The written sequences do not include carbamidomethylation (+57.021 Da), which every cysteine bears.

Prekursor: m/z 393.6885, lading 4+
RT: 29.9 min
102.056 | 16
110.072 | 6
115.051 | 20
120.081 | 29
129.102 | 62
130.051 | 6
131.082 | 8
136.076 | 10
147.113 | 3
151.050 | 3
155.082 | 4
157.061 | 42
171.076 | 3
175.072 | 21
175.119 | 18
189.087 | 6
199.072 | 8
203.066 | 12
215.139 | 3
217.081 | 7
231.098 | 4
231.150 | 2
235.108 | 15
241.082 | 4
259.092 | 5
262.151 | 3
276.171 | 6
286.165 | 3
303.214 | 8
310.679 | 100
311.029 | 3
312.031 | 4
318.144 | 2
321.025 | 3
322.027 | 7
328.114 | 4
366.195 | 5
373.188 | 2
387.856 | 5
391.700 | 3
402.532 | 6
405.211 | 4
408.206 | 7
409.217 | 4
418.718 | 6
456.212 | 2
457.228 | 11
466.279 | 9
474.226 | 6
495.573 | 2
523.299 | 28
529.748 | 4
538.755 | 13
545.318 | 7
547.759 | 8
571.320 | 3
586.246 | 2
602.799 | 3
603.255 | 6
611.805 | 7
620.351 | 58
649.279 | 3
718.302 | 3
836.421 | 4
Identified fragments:
- 175.119: y1
- 303.214: y2
- 466.279: y3
- 523.299: y4
- 262.151: y4(2+)
- 620.351: y5
- 310.679: y5(2+)
- 836.421: y7
- 418.718: y7(2+)
- 547.759: y9(2+)
- 611.805: y10(2+)
- 408.206: y10(3+)
- 457.228: y11(3+)
- 495.573: y12(3+)
- 203.066: b2
- 366.195: y6-H2O(2+)
- 538.755: y9-H2O(2+)
- 602.799: y10-H2O(2+)
- 718.302: b6-H2O
- 175.072: a2
- 155.082: internal PG
- 189.087: internal ES-CO
- 199.072: internal ES-H2O
- 217.081: internal ES
- 231.098: internal EE-CO
- 241.082: internal EE-H2O
- 259.092: internal EE
- 276.171: internal FK
- 318.144: internal PGY
- 405.211: internal FKE
- 102.056: imm E
- 120.081: imm F
- 136.076: imm Y
Putative IDs:
* SDFKEESEPGYKR 99%
Modifications: none; Elemental formula: C68H102N18O25; Intensity explained: 63%; Protein: Glutamine--tRNA ligase (Qars1, Q8BML9); Species: Mus musculus

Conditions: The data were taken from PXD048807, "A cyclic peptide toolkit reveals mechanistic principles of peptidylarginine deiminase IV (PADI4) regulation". Sample source (organism): Mus musculus. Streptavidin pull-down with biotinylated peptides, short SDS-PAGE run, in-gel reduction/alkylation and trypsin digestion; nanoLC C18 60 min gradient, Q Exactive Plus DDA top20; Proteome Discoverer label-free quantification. Recorded for this sample: strain: E14 mouse embryonic stem cells; material: cell lysate; genotype: stable expression of human PADI4; extract: cyclic peptide pull-down. Proteolytic enzyme: trypsin. The experiment used HCD for fragmentation.